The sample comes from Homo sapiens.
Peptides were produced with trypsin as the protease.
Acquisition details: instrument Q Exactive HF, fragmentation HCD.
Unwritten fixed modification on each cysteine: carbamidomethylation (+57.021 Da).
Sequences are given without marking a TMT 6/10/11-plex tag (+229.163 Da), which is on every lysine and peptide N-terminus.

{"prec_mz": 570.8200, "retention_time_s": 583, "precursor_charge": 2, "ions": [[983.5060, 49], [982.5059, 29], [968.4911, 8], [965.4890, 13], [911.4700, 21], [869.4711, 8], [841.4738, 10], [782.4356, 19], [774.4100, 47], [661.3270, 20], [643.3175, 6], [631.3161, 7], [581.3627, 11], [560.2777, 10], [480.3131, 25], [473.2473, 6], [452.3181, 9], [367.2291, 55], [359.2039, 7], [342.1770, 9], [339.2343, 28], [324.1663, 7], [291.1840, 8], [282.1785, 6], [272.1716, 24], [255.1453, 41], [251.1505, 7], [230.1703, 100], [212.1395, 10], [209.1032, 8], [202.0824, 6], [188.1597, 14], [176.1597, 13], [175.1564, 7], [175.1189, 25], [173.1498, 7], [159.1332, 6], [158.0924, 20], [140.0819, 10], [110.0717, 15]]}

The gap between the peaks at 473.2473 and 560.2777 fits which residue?
Here the gap is 87.0304, a match for serine (S) with its residue mass of 87.0320.

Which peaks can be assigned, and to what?
230.1703	tag ion
367.2291	b1
774.4100	y7
255.1453	y2-NH3
339.2343	a1
175.1189	y1
480.3131	b2
272.1716	y2
661.3270	y6
158.0924	y1-NH3
782.4356	b5
110.0717	Imm-H
581.3627	b3
560.2777	y5
841.4738	a6
342.1770	y3-NH3
452.3181	a2
869.4711	b6
359.2039	y3
202.0824	internal SN
473.2473	y4
643.3175	y6-H2O

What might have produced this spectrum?
HLTSNSPR (prob. 99%)

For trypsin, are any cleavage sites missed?
Count: 0.

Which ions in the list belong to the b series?
b1, b2, b3, b5 and b6.

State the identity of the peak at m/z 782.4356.
m/z 782.4356 is b5: the first 5 residues (HLTSN), charge 1+.

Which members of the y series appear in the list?
y1, y2, y3, y4, y5, y6 and y7.